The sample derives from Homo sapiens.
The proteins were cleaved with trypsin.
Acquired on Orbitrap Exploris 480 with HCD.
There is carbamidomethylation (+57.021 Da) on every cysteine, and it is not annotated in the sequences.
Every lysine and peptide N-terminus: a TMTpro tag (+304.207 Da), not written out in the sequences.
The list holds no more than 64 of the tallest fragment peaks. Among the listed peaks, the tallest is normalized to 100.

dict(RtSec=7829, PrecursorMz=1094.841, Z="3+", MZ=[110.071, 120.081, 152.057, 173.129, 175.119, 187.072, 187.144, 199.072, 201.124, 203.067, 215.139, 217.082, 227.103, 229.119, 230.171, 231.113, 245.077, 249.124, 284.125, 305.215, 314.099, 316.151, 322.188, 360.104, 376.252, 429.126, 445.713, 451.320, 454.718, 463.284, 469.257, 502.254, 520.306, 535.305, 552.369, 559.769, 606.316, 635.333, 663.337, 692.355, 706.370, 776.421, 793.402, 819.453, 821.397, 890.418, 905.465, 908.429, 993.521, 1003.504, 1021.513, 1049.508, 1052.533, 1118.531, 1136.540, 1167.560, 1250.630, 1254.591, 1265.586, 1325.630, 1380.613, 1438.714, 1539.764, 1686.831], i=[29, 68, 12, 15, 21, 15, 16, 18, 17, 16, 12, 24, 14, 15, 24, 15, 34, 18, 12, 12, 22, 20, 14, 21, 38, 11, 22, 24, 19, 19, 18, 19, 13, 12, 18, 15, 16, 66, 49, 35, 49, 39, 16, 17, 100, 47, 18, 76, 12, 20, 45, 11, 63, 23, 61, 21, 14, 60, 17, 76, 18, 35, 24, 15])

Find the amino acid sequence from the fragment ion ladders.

For precursor m/z 1094.841 and charge 3+: neutral mass 3281.501 Da.

For the y series, read from the C-terminus and start from water plus a proton (19.018):
y1 175.119: +156.101 = R
y2 322.188: +147.069 = F
y3 469.257: +147.069 = F
y4 606.316: +137.059 = H
y5 663.337: +57.021 = G
y6 776.421: +113.084 = L/I
y7 905.465: +129.044 = E
y8 1052.533: +147.068 = F
y9 1167.560: +115.027 = D
y10 1254.591: +87.031 = S
y11 1325.630: +71.039 = A
y12 1438.714: +113.084 = L/I
y13 1539.764: +101.050 = T
y14 1686.831: +147.067 = F
Interval from the last y ion to the full peptide (MH+): 1595.68 = residues not identified by this step

The b series goes from the N-terminus, and its starting value is a proton (1.007):
b1 376.252: +375.245 = A with the terminal +304.21
b2 463.284: +87.032 = S
b3 520.306: +57.022 = G
b4 635.333: +115.027 = D
b5 692.355: +57.022 = G
b6 821.397: +129.042 = E
b7 908.429: +87.032 = S
b8 1021.513: +113.084 = L/I
b9 1136.540: +115.027 = D
b10 1265.586: +129.046 = E
b11 1380.613: +115.027 = D

b 1380.613 plus y 1686.831 differs from the neutral mass plus two protons by 216.07 = a mass that would fit D + T, or E + S

Combined: ASGDGESLDED{216.07}FTLASDFELGHFFR. These steps give only the mass of each gap. L stands for leucine or isoleucine, which have the same mass.

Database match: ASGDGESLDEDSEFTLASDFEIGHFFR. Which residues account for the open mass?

The gap of 216.07 is SE, calculated 216.075.
The whole peptide comes to 3281.496 Da, against 3281.501 measured.

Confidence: 99%
Explained peaks:
| m/z | ion |
|---|---|
| 110.071 | Imm-H |
| 120.081 | Imm-F |
| 173.129 | int(SL-CO) |
| 175.119 | y1 |
| 187.072 | int(GE) |
| 187.144 | int(TL-CO) |
| 199.072 | int(ES-H2O) |
| 201.124 | int(SL) |
| 203.067 | int(DS) |
| 215.139 | int(TL) |
| 217.082 | int(ES) |
| 229.119 | int(LD) |
| 231.113 | int(FT-H2O) |
| 245.077 | int(DE) |
| 249.124 | int(FT) |
| 305.215 | cleaved tag |
| 316.151 | int(SLD) |
| 322.188 | y2 |
| 360.104 | int(DED) |
| 376.252 | b1 |
| 463.284 | b2 |
| 469.257 | y3 |
| 520.306 | b3 |
| 606.316 | y4 |
| 635.333 | b4 |
| 663.337 | y5 |
| 692.355 | b5 |
| 776.421 | y6 |
| 793.402 | a6 |
| 821.397 | b6 |
| 890.418 | b7-H2O |
| 905.465 | y7 |
| 908.429 | b7 |
| 993.521 | a8 |
| 1003.504 | b8-H2O |
| 1021.513 | b8 |
| 1052.533 | y8 |
| 1118.531 | b9-H2O |
| 1136.540 | b9 |
| 1167.560 | y9 |
| 1254.591 | y10 |
| 1265.586 | b10 |
| 1325.630 | y11 |
| 1380.613 | b11 |
| 1438.714 | y12 |
| 1539.764 | y13 |
| 1686.831 | y14 |